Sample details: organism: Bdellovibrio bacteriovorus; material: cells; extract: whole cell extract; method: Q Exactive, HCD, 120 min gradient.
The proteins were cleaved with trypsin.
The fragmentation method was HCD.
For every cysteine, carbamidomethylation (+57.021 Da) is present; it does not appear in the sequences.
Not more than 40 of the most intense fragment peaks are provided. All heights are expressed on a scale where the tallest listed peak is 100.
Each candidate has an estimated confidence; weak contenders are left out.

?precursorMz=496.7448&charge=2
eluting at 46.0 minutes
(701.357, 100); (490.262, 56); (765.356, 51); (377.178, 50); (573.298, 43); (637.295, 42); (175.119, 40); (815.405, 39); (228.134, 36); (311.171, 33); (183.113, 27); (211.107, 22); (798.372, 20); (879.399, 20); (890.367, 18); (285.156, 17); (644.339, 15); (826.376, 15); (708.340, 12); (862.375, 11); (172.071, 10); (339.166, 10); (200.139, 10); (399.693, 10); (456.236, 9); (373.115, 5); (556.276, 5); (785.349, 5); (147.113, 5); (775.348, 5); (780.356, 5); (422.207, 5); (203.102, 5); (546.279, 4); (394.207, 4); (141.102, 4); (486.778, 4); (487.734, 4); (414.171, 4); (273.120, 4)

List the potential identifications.
LNGAM[+15.9949]ISDR
Confidence: 99%
Competing matches: none

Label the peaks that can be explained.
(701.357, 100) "y7-CH4SO"; (490.262, 56) "y4"; (765.356, 51) "y7"; (377.178, 50) "y3"; (573.298, 43) "y5-CH4SO"; (637.295, 42) "y5"; (175.119, 40) "y1"; (815.405, 39) "y8-CH4SO"; (228.134, 36) "b2"; (311.171, 33) "?"; (183.113, 27) "?"; (211.107, 22) "b2-NH3"; (798.372, 20) "?"; (879.399, 20) "y8"; (890.367, 18) "?"; (285.156, 17) "b3"; (644.339, 15) "y6-CH4SO"; (826.376, 15) "?"; (708.340, 12) "y6"; (862.375, 11) "y8-NH3"; (172.071, 10) "int. NG"; (339.166, 10) "b4-NH3"; (200.139, 10) "a2"; (399.693, 10) "?"; (456.236, 9) "?"; (373.115, 5) "?"; (556.276, 5) "?"; (785.349, 5) "?"; (147.113, 5) "?"; (775.348, 5) "?"; (780.356, 5) "?"; (422.207, 5) "?"; (203.102, 5) "?"; (546.279, 4) "?"; (394.207, 4) "?"; (141.102, 4) "?"; (486.778, 4) "?"; (487.734, 4) "?"; (414.171, 4) "?"; (273.120, 4) "y2-NH3"

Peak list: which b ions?
b2 and b3.